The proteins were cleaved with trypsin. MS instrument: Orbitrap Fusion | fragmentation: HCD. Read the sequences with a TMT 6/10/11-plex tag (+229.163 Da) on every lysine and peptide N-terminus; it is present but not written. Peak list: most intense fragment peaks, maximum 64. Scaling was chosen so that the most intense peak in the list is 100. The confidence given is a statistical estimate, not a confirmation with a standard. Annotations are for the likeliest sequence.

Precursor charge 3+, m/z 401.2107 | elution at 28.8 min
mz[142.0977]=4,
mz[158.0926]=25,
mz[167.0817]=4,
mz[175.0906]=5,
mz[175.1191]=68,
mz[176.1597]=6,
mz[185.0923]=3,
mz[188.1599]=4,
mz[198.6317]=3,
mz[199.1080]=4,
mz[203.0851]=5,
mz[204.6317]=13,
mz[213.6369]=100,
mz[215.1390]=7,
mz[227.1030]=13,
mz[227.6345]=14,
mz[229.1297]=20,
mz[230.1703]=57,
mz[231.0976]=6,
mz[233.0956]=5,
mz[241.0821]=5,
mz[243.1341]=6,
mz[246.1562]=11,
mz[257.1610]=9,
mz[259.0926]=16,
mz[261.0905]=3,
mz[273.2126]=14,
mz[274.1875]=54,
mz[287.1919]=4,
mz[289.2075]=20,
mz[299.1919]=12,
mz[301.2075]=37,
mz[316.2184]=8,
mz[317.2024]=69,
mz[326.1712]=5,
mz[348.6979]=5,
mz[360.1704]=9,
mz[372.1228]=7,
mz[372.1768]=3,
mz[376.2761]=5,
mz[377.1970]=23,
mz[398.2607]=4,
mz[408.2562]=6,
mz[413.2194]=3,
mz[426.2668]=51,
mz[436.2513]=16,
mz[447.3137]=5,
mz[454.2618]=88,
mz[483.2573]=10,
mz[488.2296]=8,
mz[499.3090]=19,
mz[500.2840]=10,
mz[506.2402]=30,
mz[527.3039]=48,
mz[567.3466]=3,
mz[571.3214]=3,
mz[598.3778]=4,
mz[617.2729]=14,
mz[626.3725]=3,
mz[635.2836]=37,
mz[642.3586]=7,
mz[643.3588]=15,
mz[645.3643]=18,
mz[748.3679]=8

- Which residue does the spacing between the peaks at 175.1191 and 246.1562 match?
  The spacing of 71.0371 matches alanine (A), whose residue mass is 71.0371.

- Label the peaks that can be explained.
  - y1, 175.1191
- y2, 246.1562
- y3, 377.1970
- y4, 506.2402
- y5, 635.2836
- y6, 748.3679
- b1, 317.2024
- b2, 454.2618
- b2^2, 227.6345
- b3, 567.3466
- b4^2, 348.6979
- b5^2, 413.2194
- y1-17, 158.0926
- y2-17, 229.1297
- y3-17, 360.1704
- y4-18, 488.2296
- y5-18, 617.2729
- b2-18, 436.2513
- a1, 289.2075
- a2, 426.2668
- internal MA-28, 175.0906
- internal MA, 203.0851
- internal LE-28, 215.1390
- internal EE-28, 231.0976
- internal EM-28, 233.0956
- internal EE-18, 241.0821
- internal LE, 243.1341
- internal EE, 259.0926
- internal EM, 261.0905
- internal LEE, 372.1768
- whole tag, 230.1703

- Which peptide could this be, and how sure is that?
  SHLEEMAR (confidence 0.99)